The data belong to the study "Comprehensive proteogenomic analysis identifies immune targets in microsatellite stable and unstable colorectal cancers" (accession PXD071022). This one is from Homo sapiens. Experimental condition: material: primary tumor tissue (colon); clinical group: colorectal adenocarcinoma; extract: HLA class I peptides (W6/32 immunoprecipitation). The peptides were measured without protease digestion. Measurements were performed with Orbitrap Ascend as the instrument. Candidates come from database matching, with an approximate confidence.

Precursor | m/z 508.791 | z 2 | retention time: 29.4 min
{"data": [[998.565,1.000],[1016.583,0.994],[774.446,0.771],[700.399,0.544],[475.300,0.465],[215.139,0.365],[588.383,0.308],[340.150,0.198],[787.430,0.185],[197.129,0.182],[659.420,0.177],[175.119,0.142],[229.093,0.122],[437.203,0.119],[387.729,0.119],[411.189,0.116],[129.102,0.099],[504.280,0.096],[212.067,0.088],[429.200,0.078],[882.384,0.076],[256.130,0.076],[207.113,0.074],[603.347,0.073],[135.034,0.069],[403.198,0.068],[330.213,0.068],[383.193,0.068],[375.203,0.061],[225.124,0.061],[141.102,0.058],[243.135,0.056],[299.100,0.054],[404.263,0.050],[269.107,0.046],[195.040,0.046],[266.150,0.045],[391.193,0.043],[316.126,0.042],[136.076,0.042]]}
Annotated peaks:
y1 175.119
a2 215.139
b2-H2O 225.124
b2 243.135
y6(2+) 330.213
b3-H2O 340.150
y7(2+) 387.729
y3 404.263
b4-H2O 411.189
b4 429.200
y4 475.300
y5 588.383
y6 659.420
y7 774.446
Matches:
- EIDAIATKR [99%]
PTMs: none | Elemental formula: C43H77N13O15 | Intensity explained: 40% | Bond coverage: 6 of 8 | Protein: 26S proteasome regulatory subunit 6B (PSMC4, P43686) | Protein's organism: Homo sapiens | Observed mass: 1015.567 Da | Order not shown by the fragments: E1-I2, T7-K8